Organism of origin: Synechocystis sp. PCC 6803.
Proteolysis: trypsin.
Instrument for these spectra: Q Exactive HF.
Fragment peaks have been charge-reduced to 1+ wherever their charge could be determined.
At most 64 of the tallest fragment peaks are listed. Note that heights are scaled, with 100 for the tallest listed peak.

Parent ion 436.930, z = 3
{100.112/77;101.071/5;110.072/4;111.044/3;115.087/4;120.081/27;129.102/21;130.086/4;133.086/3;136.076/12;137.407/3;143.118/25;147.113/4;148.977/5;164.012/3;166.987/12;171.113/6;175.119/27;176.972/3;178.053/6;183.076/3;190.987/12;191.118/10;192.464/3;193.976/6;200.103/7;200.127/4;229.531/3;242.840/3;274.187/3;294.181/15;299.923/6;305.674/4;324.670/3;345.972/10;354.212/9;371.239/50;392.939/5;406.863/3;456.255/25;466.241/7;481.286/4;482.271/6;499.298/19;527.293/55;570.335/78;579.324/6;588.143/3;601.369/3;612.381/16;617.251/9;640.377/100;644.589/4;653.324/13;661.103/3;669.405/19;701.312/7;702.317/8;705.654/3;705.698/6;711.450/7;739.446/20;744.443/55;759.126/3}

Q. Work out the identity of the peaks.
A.
m/z 175.119: y1 +R
m/z 274.187: y2 +V
m/z 371.239: y3 +P
m/z 499.298: y4 +Q
m/z 570.335: y5 +A
m/z 669.405: y6 +V
m/z 456.255: b4
m/z 527.293: b5 +A
m/z 640.377: b6 +L
m/z 739.446: b7 +V
m/z 354.212: y3-NH3
m/z 481.286: y4-H2O
m/z 482.271: y4-NH3
m/z 612.381: a6
m/z 711.450: a7
m/z 143.118: int(VA-CO)
m/z 171.113: int(VA)
m/z 200.103: int(AQ)
m/z 101.071: Imm-Q

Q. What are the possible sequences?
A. RLADALVAQPVR (confidence 99%)

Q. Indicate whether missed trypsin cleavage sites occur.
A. The count is 1, after R1.

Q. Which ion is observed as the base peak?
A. You are looking at b6 at m/z 640.377, which corresponds to the first 6 residues (RLADAL), charge 1+.